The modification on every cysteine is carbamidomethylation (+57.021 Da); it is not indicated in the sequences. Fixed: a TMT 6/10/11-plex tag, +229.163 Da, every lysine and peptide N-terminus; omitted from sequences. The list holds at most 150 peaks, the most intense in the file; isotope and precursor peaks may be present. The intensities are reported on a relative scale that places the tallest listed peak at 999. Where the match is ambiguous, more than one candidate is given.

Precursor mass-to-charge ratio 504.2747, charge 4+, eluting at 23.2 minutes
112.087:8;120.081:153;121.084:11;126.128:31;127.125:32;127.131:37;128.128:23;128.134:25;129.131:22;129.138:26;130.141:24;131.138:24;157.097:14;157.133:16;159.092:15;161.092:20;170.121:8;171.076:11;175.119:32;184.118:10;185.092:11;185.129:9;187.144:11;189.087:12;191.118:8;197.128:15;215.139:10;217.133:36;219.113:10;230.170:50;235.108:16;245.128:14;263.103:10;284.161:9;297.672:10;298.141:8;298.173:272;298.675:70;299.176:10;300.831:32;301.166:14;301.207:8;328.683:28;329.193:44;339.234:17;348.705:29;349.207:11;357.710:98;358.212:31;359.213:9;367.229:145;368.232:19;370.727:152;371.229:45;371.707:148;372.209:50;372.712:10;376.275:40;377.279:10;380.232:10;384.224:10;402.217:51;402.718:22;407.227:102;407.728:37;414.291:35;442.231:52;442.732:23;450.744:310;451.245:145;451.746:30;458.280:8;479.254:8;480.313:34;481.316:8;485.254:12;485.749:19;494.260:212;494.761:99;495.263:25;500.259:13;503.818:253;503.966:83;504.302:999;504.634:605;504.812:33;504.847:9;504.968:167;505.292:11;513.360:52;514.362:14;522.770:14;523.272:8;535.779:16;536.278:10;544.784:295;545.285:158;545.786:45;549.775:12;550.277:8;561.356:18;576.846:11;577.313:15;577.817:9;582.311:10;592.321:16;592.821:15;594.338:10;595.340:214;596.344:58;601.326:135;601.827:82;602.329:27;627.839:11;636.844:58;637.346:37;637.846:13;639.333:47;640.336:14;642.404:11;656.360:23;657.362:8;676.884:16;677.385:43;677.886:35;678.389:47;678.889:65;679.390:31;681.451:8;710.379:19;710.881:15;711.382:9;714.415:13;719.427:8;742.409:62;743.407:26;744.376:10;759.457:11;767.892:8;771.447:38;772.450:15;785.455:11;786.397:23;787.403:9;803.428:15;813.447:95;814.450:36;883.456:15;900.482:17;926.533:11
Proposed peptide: HIDFALTSPFGGGRPGR
Chance of being right: 99%
Modifications: only the fixed ones
Formula: C88[13C]4H141N26[15N]O24
Matched intensity: 58%
Bond coverage: 12 of 16
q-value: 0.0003
Precursor neutral mass: 2013.070 Da
Fragment matches:
immonium R-NH3: 112.087
immonium F: 120.081
immonium F iso1: 121.084
tag reporter: 126.128
tag reporter: 127.125
tag reporter: 127.131
tag reporter: 128.128
tag reporter: 128.134
tag reporter: 129.131
tag reporter: 129.138
tag reporter: 130.141
tag reporter: 131.138
SP-CO internal: 157.097
AL-CO internal: 157.133
TS-CO internal: 161.092
TS-H2O internal: 171.076
y1: 175.119
b1++: 184.118
SP internal: 185.092
AL internal: 185.129
LT-CO internal: 187.144
TS internal: 189.087
FA-CO internal: 191.118
LT-H2O internal: 197.128
LT internal: 215.139
PF-CO internal: 217.133
FA internal: 219.113
whole tag: 230.170
DF-CO internal: 235.108
PF internal: 245.128
DF internal: 263.103
b3++: 298.173
b3++ iso1: 298.675
b3++ iso2: 299.176
y9+++: 300.831
y9+++ iso1: 301.166
y7++: 328.683
y3: 329.193
a1: 339.234
b1: 367.229
b1 iso1: 368.232
b4++: 371.707
b4++ iso1: 372.209
b4++ iso2: 372.712
y8++: 402.217
y8++ iso1: 402.718
b5++: 407.227
b5++ iso1: 407.728
y9-NH3++: 442.231
y9-NH3++ iso1: 442.732
y9++: 450.744
y9++ iso1: 451.245
y9++ iso2: 451.746
b2: 480.313
b2 iso1: 481.316
y10-H2O++: 485.254
y10-NH3++: 485.749
y10++: 494.260
y10++ iso1: 494.761
y10++ iso2: 495.263
y11-H2O++: 535.779
y11-H2O++ iso1: 536.278
y11++: 544.784
y11++ iso1: 545.285
y11++ iso2: 545.786
y6-NH3: 582.311
y12-H2O++: 592.321
y12-H2O++ iso1: 592.821
b3: 595.340
b3 iso1: 596.344
y12++: 601.326
y12++ iso1: 601.827
y12++ iso2: 602.329
y13-H2O++: 627.839
y13++: 636.844
y13++ iso1: 637.346
y13++ iso2: 637.846
y7-NH3: 639.333
y7-NH3 iso1: 640.336
y7: 656.360
y7 iso1: 657.362
y14++: 710.379
y14++ iso1: 710.881
y14++ iso2: 711.382
a4: 714.415
b4: 742.409
b4 iso1: 743.407
y15++: 767.892
a5: 785.455
y8-NH3: 786.397
y8-NH3 iso1: 787.403
y8: 803.428
b5: 813.447
b5 iso1: 814.450
y9-NH3: 883.456
y9: 900.482
b6: 926.533

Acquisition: Material from Thermochaetoides thermophila was analysed. Sample conditions: strain: CGMCC 3.17990; material: mycelium; medium: CCM medium; time: 3 days growth; temperature: 30, 50 and 55 °C mixed in one TMT set; fraction: 18. The proteins were cleaved with trypsin. Note that the data were acquired on Q Exactive Plus with HCD fragmentation.